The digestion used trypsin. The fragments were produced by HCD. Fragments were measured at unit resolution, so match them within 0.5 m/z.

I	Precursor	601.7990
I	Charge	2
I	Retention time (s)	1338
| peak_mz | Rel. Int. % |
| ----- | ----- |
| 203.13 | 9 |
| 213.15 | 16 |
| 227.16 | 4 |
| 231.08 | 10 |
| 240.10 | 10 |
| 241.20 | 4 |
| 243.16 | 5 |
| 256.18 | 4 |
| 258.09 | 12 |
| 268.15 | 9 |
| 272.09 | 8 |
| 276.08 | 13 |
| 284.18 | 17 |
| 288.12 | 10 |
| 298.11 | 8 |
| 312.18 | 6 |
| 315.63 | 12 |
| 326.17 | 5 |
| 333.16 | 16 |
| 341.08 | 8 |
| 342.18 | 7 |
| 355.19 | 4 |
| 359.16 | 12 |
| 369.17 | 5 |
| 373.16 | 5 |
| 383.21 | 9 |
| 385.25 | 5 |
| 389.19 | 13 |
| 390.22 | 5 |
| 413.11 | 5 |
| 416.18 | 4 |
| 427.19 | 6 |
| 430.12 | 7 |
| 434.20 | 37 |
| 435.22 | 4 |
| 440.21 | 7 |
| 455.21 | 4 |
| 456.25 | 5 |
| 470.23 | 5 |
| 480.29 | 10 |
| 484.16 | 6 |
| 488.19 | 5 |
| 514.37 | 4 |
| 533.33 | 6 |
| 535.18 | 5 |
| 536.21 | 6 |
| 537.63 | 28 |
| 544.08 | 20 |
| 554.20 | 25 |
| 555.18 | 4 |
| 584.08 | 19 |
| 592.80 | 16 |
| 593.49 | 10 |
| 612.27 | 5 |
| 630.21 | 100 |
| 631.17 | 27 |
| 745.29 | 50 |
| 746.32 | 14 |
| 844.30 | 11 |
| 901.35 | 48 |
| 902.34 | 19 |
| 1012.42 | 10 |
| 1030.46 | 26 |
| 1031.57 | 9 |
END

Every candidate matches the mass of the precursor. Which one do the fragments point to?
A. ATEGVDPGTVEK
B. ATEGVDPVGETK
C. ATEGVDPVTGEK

C fits best. Totals of matched b and y ions: 10 for A, 10 for B and 12 for C.

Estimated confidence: 0.99
Peak annotations: 258.09 [y2-H2O], 276.08 [y2], 284.18 [b3-H2O], 315.63 [y6++], 333.16 [y3], 341.08 [b4-H2O], 359.16 [b4], 373.16 [y7++], 416.18 [y4-H2O], 430.12 [a5], 434.20 [y4], 435.22 [y4 iso1], 440.21 [b5-H2O], 533.33 [y5], 592.80 [precursor-H2O++], 612.27 [y6-H2O], 630.21 [y6], 631.17 [y6 iso1], 745.29 [y7], 746.32 [y7 iso1], 844.30 [y8], 901.35 [y9], 902.34 [y9 iso1], 1012.42 [y10-H2O], 1030.46 [y10], 1031.57 [y10 iso1]